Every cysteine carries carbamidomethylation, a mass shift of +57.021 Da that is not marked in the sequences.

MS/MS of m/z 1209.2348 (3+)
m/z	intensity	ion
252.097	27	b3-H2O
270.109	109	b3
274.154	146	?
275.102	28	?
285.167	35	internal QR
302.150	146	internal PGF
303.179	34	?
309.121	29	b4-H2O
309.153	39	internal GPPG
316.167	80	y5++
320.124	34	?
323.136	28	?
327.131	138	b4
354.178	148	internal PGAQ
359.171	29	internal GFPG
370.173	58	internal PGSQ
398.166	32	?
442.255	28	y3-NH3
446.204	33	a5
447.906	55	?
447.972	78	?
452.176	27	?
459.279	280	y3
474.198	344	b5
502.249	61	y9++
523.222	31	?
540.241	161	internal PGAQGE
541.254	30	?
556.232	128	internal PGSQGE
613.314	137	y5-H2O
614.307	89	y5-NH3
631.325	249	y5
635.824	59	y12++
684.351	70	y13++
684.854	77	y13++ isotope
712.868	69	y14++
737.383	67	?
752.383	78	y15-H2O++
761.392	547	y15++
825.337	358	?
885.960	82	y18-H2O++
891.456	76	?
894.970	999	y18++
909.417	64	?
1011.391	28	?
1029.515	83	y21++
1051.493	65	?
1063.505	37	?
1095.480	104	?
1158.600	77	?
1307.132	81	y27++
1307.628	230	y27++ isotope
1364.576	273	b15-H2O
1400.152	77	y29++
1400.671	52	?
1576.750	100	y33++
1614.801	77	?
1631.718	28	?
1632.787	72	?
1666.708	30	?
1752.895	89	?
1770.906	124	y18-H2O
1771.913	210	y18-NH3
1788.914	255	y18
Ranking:
1) GDPGFPGAQGEPGSQGEPGDPGLPGPPGLSIGDGDQRR, 90%
Calculated monoisotopic mass: 3624.6829 Da; Mass error: -0.1 ppm; Explained intensity: 77%; Source protein: Collagen alpha-2(IV) chain (COL4A2, P08572); Location: 363-400; Observed mass: 3624.683 Da; Stretches of unproven order: G1-P3, P6-Q9, G10-E11, P12-E17, P18-D20, P21-L23, P27-L29, S30-D33, G34-D35, Q36-R38

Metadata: The sample was taken from Homo sapiens. The study profiles the proteome of extracellular vesicles (exosomes) released by four Merkel cell carcinoma cell lines, to find vesicle proteins shared across lines and linked to motility, metastasis and tumour progression. Vesicles from each cell line were analysed in a single initial run and in two further triplicate series. Conditions of this sample: health: Merkel cell carcinoma; material: extracellular vesicles (exosomes) from cell culture; strain: MCC13. Protease for the digest: trypsin. Fragmentation = HCD.